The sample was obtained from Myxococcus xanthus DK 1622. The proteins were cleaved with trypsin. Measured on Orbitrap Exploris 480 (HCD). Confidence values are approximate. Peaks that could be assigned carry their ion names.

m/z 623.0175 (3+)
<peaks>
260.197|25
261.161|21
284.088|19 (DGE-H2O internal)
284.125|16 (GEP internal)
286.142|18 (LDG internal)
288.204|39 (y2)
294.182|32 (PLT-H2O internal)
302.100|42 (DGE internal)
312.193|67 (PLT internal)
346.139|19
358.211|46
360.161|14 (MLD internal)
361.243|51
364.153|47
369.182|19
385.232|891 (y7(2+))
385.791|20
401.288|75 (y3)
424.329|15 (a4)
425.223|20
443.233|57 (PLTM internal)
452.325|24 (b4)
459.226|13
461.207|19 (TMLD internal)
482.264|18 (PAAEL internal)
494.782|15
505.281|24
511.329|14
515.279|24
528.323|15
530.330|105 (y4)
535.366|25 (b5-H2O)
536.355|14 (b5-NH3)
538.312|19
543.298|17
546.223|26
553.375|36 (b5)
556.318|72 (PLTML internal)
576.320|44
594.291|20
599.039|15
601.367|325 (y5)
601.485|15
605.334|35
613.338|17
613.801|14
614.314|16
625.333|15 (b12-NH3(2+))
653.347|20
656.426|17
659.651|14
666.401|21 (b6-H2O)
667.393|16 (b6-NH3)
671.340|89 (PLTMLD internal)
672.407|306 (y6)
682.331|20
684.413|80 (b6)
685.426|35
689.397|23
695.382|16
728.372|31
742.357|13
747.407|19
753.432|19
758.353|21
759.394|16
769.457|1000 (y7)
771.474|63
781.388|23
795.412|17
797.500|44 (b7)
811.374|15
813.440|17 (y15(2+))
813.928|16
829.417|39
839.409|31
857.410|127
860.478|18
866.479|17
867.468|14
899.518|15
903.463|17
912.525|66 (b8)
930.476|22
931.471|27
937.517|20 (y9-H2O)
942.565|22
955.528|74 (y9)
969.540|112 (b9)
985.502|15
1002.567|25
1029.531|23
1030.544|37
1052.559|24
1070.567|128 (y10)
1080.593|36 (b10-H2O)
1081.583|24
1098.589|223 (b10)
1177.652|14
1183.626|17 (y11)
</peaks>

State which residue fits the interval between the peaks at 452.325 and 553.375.
The spacing of 101.050 matches threonine (T), whose residue mass is 101.048.

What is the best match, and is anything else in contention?
KIPLTMLDGEPAAELLR
Confidence: 99%
Apparently also in the isolation window: VDRIEPYGVFLAFPGGK, charge 3, m/z 622.34; its peaks: y4 358.211, y5 505.281, y6 576.320, y7 689.397, b8 930.476